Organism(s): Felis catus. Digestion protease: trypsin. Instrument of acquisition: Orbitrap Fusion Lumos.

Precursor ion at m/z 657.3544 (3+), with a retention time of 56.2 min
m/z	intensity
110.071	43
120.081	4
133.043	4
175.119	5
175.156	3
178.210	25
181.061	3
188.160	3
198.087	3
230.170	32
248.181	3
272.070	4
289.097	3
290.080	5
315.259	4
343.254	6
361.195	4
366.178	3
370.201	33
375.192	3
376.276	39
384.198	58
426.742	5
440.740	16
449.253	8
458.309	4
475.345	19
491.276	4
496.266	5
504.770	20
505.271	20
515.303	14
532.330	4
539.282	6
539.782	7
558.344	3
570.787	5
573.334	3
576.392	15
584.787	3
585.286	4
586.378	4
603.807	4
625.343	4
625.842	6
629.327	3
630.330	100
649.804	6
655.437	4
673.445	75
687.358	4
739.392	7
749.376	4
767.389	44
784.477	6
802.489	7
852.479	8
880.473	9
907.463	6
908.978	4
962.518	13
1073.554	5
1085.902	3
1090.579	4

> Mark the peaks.
y1 at 376.276, y2 at 475.345, y3 at 576.392, y4 at 673.445, y5 at 802.489, y6 at 962.518, y7 at 1090.579, b1 at 343.254, b3 at 515.303, b4 at 630.330, b5 at 767.389, b5++ at 384.198, b6 at 880.473, b6++ at 440.740, b7++ at 504.770, b8++ at 584.787, y4-H2O at 655.437, y5-H2O at 784.477, y7-NH3 at 1073.554, b5-H2O at 749.376, b5-H2O++ at 375.192, a1 at 315.259, a5 at 739.392, a6 at 852.479, internal-C[+57.0215]E-H2O at 272.070, internal-QC[+57.0215] at 289.097, internal-C[+57.0215]E at 290.080, internal-DHL at 366.178, Imm-H at 110.071, Imm-C(cam) at 133.043, cleaved tag at 230.170, b7++ iso1 at 505.271, b8++ iso1 at 585.286

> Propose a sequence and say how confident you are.
[+229.1629]-LGDDHLQC[+57.0215]EPTVK[+229.1629]
Confidence: 99%

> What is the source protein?
Vitamin K-dependent protein C (PROC, A0ABI7YVW3), residues 230 to 242.